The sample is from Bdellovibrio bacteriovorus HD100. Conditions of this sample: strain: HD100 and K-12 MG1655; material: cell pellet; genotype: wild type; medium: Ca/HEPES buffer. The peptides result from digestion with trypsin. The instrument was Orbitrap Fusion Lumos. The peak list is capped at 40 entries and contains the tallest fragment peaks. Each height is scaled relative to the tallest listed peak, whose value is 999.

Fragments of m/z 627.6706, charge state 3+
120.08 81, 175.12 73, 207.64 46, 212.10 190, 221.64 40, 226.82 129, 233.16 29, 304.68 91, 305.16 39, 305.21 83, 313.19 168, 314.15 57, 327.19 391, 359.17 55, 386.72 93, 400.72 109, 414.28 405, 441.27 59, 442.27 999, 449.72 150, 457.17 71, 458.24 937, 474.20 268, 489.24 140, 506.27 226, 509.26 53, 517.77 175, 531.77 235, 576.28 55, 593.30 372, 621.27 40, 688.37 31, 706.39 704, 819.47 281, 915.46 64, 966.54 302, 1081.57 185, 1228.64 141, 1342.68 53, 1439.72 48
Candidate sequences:
1. [TMTpro]-HPNFDFILSPSFR (confident, 99%)
Elemental formula: C83[13C]7H130N20[15N]2O22; Calculated mass: 1879.9906 Da; Error: -0.3 ppm; Intensity explained: 87%; Species: Bdellovibrio bacteriovorus; Neutral mass: 1879.990 Da; Residues the ladder does not order: P10-F12
Peak annotations:
120.08  immonium F
175.12  y1
212.10  int PN
221.64  b1^2
305.16  y2-17
305.21  cleaved tag
327.19  b3^2
359.17  int PNF
400.72  b4^2
414.28  a1
442.27  b1
449.72  b5-17^2
458.24  b5^2
474.20  int PNFD
489.24  y4-17
506.27  y4
531.77  b6^2
576.28  y5-17
593.30  y5
621.27  int PNFDF
688.37  b9^2
706.39  y6
819.47  y7
915.46  b5
966.54  y8
1081.57  y9
1228.64  y10
1342.68  y11
1439.72  y12